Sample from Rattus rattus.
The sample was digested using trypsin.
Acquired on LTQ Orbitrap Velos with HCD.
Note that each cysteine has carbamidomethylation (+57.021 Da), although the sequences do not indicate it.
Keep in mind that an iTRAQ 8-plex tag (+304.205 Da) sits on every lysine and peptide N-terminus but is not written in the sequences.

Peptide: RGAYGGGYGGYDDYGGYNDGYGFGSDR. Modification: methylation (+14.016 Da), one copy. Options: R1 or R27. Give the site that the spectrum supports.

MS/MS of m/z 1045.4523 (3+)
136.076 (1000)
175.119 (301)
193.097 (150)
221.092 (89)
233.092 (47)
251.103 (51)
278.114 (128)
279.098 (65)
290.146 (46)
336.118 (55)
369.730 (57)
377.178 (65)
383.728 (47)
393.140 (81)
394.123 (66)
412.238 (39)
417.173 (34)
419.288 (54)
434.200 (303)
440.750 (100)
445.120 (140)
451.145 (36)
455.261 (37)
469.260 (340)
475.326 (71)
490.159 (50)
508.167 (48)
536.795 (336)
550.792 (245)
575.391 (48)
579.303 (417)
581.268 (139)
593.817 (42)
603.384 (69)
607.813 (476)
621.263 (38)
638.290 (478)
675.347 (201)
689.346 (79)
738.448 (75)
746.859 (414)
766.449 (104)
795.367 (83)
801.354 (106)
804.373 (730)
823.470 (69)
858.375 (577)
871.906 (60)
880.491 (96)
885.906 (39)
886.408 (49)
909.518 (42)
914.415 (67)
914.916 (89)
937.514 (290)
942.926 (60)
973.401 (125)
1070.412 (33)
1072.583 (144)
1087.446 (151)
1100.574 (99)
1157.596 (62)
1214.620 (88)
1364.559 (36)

site: R1 | peptide: R(+14.02)GAYGGGYGGYDDYGGYNDGYGFGSDR. The evidence from y6 at 638.290, b13²⁺ at 804.373 and y8 at 858.375 fits R1 and not R27.

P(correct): 90%
Fragment annotation: y1 = 175.12 | y2 = 290.15 | y3 = 377.18 | y4 = 434.20 | y5 = 581.27 | y6 = 638.29 | y7 = 801.35 | y8 = 858.38 | y9 = 973.40 | y10 = 1087.45 | y13 = 1364.56 | b1 = 475.33 | b3 = 603.38 | b4 = 766.45 | b4²⁺ = 383.73 | b5 = 823.47 | b5²⁺ = 412.24 | b6 = 880.49 | b6²⁺ = 440.75 | b7 = 937.51 | b7²⁺ = 469.26 | b8 = 1100.57 | b8²⁺ = 550.79 | b9 = 1157.60 | b9²⁺ = 579.30 | b10 = 1214.62 | b10²⁺ = 607.81 | b11²⁺ = 689.35 | b12²⁺ = 746.86 | b13²⁺ = 804.37 | b14²⁺ = 885.91 | b15²⁺ = 914.42 | b16²⁺ = 942.93 | y4-NH3 = 417.17 | y6-NH3 = 621.26 | y10-NH3 = 1070.41 | b13-H2O²⁺ = 795.37 | a3 = 575.39 | a4 = 738.45 | a7 = 909.52 | a8 = 1072.58 | int(YG-CO) = 193.10 | int(YG) = 221.09 | int(YD-CO) = 251.10 | int(YN) = 278.11 | int(YD) = 279.10 | int(GYD) = 336.12 | int(YND) = 393.14 | int(YDD) = 394.12 | int(GYDD) = 451.15 | imm. Y = 136.08 | b14²⁺ isotope = 886.41 | b15²⁺ isotope = 914.92